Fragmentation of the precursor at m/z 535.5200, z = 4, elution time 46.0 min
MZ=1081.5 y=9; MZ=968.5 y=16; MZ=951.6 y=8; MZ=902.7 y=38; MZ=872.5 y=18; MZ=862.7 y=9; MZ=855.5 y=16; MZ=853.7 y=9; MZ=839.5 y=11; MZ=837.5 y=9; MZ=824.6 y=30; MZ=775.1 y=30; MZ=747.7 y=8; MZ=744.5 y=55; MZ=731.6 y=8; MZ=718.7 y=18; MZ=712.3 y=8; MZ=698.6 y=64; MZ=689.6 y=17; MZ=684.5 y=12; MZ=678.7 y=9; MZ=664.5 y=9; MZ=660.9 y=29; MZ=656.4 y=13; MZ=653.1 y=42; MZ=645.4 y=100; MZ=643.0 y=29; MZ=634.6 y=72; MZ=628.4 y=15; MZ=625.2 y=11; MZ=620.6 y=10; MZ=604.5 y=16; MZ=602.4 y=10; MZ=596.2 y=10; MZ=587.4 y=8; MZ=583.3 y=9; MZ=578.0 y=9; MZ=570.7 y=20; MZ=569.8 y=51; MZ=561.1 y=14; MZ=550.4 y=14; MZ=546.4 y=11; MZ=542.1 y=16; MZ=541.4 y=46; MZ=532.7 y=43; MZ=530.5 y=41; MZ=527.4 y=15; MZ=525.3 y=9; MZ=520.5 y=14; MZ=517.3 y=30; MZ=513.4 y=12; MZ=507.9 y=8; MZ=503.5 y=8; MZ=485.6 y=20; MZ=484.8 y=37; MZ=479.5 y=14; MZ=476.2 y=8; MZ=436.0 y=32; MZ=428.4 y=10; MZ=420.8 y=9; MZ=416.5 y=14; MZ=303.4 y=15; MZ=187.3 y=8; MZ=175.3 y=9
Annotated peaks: 484.8 = b9^2+, 530.5 = y4, 541.4 = b10^2+, 569.8 = b11^2+, 628.4 = y17^3+ or y5-NH3, 634.6 = b12^2+, 645.4 = y5, 689.6 = b13-H2O^2+, 698.6 = b13^2+, 744.5 = y6, 839.5 = b8, 855.5 = y7-NH3, 862.7 = b16^2+, 872.5 = y7, 951.6 = b9-NH3, 968.5 = b9, 1081.5 = b10
Rank 1: KKHADGMAELGEQVDNLQR 99%
Formula: C88H147N29O31S
Intensity explained: 44%
Bonds covered: 9 of 18
From protein: Myosin-15 isoform X1 (MYH15, A0ABM5FX89)
Protein positions: 1194-1212
Measured neutral mass: 2138.051 Da

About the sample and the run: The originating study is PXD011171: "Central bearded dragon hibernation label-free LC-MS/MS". This one is from Pogona vitticeps. The proteins underwent trypsin digestion. Spectrometer: Orbitrap Fusion Lumos. Fragment masses are of low resolution, good to about 0.5 m/z.